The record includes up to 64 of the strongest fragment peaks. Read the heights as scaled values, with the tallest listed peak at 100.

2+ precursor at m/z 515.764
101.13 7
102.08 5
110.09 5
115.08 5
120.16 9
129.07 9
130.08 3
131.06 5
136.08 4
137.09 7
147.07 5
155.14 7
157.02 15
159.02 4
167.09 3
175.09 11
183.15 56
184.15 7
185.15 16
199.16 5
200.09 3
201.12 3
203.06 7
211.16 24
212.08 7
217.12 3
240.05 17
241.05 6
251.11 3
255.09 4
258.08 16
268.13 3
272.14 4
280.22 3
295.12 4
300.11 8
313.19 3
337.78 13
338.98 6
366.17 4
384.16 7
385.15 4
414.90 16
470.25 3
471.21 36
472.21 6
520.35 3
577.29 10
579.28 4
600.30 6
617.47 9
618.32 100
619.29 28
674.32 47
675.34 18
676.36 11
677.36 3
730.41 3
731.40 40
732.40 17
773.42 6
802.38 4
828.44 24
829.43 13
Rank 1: SDPLFSAQR[Label:13C(6)15N(4)] [confident]
Mods: a heavy SILAC label on R9
Chemical formula: C38[13C]6H69N9[15N]4O15
Theoretical neutral mass: 1029.5119 Da
Intensity explained: 47%
Bonds covered: 7 of 8
Protein: Set1/Ash2 histone methyltransferase complex subunit ASH2 (ASH2L, Q9UBL3)
Organism: Homo sapiens
Measured neutral mass: 1029.513 Da
Order not fixed by the main ion series: S1-D2
Matched peaks: Imm-F = 120.16; y1-H2O = 167.09; a2 = 175.09; y1 = 185.15; b2 = 203.06; a3 = 272.14; y2-H2O = 295.12; b3 = 300.11; y2 = 313.19; y3 = 384.16; y7^2 = 414.90; y4 = 471.21; y5-H2O = 600.30; y5 = 618.32; y5 M+1 = 619.29; y6 = 731.40; y6 M+1 = 732.40; y7 = 828.44; y7 M+1 = 829.43

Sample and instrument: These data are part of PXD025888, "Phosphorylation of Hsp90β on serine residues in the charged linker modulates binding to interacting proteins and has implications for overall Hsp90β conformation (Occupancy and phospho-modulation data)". Species of origin: Homo sapiens. Mass spectrometer: Orbitrap Fusion. Fragment tolerance: 0.5 m/z.